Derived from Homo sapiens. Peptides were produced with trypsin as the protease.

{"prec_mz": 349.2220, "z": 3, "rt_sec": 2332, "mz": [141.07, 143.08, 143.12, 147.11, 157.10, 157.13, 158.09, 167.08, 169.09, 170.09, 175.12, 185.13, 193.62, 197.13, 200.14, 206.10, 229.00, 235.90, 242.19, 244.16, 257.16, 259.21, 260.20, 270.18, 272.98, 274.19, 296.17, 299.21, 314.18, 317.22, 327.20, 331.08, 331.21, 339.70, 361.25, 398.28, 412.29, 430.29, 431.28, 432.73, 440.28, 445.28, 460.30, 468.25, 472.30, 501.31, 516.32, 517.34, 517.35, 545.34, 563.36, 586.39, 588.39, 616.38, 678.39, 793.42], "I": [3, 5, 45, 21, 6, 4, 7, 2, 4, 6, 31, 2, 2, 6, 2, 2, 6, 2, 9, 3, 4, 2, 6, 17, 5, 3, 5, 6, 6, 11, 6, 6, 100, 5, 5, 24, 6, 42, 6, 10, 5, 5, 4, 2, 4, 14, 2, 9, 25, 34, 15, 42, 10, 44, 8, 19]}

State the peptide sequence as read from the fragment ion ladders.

The precursor ion (m/z 349.2220, charge 3+) has a neutral mass of 1044.644 Da.

The y series is read from the C-terminus and starts from water plus a proton (19.018):
y1 175.12: +156.10 = R
y2 274.19: +99.07 = V
y3 331.21: +57.02 = G
y5 501.31: +170.10 = a gap (could be A + V, or G + L/I, in either order)
Whole peptide (MH+) minus the last y ion: 544.34 = unidentified residues

b series read N-terminus first; origin at a proton (1.007):
b? 157.10: +156.09 = a gap (could be R, or G + V, in either order)
b? 299.21: +142.11 = K(+14.02)
b? 398.28: +99.07 = V
b? 545.34: +147.06 = F
b? 616.38: +71.04 = A

Across the two ladders, b 616.38 to the complement of y 331.21: 99.07 = V

Combined: <gap 156.09>K(me)VFAVGVR. These steps give only the mass of each gap.

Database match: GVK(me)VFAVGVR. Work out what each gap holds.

- GV: calculated 156.090, observed 156.09
The whole peptide comes to 1044.644 Da, against 1044.644 measured.

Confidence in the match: highly likely
Explained peaks: 157.10 b2; 158.09 y1-NH3; 175.12 y1; 242.19 int(VK(me)); 257.16 y2-NH3; 274.19 y2; 299.21 b3; 314.18 y3-NH3; 327.20 int(AVGV); 331.21 y3; 398.28 b4; 445.28 y8++; 501.31 y5; 517.35 a5; 545.34 b5; 588.39 a6; 616.38 b6